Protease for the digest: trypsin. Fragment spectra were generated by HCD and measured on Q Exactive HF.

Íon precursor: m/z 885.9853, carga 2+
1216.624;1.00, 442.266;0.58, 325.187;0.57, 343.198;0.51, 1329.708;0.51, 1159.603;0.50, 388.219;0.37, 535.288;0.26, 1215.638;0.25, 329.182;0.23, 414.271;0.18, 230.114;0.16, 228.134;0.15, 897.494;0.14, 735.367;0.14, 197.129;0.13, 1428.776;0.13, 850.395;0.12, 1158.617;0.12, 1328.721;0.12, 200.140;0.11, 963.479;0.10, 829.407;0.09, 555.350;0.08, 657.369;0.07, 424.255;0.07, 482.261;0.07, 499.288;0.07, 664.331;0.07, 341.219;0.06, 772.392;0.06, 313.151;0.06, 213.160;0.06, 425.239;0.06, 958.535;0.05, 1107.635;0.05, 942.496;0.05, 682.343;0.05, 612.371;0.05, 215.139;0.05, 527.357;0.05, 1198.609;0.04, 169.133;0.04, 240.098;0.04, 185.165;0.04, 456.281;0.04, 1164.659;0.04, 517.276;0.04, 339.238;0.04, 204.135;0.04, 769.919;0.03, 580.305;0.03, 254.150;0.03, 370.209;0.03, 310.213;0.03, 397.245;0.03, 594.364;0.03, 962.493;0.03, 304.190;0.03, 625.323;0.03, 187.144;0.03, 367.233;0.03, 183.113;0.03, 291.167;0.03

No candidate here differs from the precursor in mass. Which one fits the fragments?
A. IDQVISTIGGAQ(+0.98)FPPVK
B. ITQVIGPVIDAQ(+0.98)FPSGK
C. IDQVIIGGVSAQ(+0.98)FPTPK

B fits best. b and y ions with a match: 0 for A, 19 for B and 2 for C.

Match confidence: 0.99
Marked peaks:
mz,ion
185.17,VI-CO internal
187.14,a2
197.13,b2-H2O
200.14,QV-CO internal
204.14,y2
213.16,VI internal
215.14,b2
228.13,QV internal
230.11,TQ internal
254.15,GPV internal
291.17,y3
310.21,PVI internal
325.19,b3-H2O
329.18,TQV internal
341.22,QVI internal
343.20,b3
367.23,VIGP internal
370.21,y4-H2O
388.22,y4
414.27,a4
424.26,b4-H2O
425.24,b4-NH3
442.27,b4
517.28,y5-H2O
527.36,a5
535.29,y5
555.35,b5
580.31,y11^2
594.36,b6-H2O
612.37,b6
625.32,PVIDAQ(+0.98) internal
664.33,y6
735.37,y7
769.92,y15-H2O^2
850.40,y8
963.48,y9
1107.64,b11
1159.60,y11
1198.61,y12-H2O
1216.62,y12
1329.71,y13
1428.78,y14